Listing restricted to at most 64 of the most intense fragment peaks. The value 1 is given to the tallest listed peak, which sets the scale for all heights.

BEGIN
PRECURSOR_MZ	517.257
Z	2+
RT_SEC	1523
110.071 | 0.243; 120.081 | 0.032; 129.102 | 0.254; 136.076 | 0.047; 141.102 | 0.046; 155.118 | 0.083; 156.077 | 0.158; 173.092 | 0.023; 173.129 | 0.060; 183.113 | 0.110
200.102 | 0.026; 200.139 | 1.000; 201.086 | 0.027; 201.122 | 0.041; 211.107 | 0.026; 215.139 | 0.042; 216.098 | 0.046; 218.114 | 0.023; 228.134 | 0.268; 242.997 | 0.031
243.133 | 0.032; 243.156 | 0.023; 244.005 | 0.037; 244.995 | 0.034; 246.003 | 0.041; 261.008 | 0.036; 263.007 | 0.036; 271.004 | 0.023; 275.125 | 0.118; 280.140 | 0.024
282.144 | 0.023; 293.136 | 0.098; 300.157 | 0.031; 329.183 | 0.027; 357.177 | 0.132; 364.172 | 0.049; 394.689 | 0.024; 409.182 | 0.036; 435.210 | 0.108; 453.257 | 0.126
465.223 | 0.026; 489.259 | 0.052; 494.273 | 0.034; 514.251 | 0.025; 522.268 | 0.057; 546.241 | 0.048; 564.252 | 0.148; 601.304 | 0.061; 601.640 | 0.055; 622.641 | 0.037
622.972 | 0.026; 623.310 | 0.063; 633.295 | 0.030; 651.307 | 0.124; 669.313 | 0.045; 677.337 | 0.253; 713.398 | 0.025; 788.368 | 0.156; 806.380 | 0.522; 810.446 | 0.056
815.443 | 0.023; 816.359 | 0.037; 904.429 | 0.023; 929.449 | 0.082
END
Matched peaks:
| m/z | ion |
|---|---|
| 156.077 | y(1) |
| 293.136 | y(2) |
| 364.172 | y(3) |
| 435.210 | y(4) |
| 564.252 | y(5) |
| 677.337 | y(6) |
| 806.380 | y(7) |
| 228.134 | b(2) |
| 357.177 | b(3) |
| 275.125 | y(2)-18 |
| 546.241 | y(5)-18 |
| 788.368 | y(7)-18 |
| 394.689 | y(7)-18^2 |
| 211.107 | b(2)-17 |
| 200.139 | a(2) |
| 329.183 | a(3) |
| 173.092 | EA-28 internal |
| 201.086 | EA internal |
| 215.139 | IE-28 internal |
| 243.133 | IE internal |
| 280.140 | AAH internal |
| 409.182 | EAAH internal |
| 110.071 | imm. H |
Shortlist:
  NIELEAAHH [confident]
Molecular formula: C44H68N14O15; Explained intensity: 63%; Bonds covered: 7 of 8; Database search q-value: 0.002; Protein match: Nicotinamide phosphoribosyltransferase (NAMPT, P43490); Protein positions: 483-491; Taxon: Homo sapiens; Measured neutral mass: 1032.499 Da; Order not shown by the fragments: N1-I2

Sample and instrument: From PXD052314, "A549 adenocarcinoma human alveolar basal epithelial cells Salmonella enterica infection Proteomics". Species in the dataset: Escherichia coli and Homo sapiens. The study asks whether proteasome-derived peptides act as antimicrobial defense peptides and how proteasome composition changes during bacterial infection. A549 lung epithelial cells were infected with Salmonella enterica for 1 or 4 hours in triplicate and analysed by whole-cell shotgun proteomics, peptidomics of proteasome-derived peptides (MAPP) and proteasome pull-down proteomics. Experimental condition: strain: A549; material: cells. The peptides went into the measurement without being digested by a protease. MS2 spectra: HCD, acquired on Orbitrap Exploris 480.